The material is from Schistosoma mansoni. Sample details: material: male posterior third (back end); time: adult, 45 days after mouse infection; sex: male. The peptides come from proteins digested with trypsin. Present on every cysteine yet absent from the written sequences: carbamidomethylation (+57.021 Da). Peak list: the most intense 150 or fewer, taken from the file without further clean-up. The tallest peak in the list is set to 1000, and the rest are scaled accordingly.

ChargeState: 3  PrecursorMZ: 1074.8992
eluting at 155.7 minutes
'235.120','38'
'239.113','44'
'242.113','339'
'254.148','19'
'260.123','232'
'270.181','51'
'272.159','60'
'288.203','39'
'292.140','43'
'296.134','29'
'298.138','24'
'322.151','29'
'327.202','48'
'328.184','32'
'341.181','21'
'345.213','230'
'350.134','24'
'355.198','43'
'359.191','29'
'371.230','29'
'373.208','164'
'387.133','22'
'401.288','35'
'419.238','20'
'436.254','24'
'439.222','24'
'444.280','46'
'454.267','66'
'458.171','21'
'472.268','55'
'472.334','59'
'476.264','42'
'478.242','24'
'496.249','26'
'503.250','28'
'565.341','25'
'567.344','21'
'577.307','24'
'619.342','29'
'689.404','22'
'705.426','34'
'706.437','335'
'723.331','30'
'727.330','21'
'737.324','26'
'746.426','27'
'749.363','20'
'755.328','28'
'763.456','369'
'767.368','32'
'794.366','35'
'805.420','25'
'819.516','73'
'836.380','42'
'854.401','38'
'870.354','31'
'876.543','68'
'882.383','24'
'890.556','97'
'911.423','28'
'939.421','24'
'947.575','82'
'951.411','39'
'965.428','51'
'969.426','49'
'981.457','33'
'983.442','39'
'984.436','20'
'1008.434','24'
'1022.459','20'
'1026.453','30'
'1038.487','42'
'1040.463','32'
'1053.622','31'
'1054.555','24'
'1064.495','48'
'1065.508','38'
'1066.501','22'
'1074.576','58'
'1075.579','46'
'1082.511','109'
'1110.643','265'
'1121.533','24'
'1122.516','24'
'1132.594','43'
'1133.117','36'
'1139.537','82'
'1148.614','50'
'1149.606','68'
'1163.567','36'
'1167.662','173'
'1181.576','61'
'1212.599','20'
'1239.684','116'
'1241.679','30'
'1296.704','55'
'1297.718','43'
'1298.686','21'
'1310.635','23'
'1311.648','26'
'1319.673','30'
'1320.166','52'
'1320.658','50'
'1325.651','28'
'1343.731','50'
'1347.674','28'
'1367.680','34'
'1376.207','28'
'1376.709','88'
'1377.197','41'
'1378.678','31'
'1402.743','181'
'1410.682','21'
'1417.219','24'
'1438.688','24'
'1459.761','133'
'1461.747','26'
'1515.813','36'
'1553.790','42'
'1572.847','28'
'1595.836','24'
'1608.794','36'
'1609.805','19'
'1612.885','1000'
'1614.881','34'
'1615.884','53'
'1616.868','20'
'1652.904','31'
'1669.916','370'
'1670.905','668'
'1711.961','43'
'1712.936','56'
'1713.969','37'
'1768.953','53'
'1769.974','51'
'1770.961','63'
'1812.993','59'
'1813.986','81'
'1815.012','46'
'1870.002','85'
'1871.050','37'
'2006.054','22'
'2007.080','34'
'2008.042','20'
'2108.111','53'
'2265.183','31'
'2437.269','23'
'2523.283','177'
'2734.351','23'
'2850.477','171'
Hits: unknown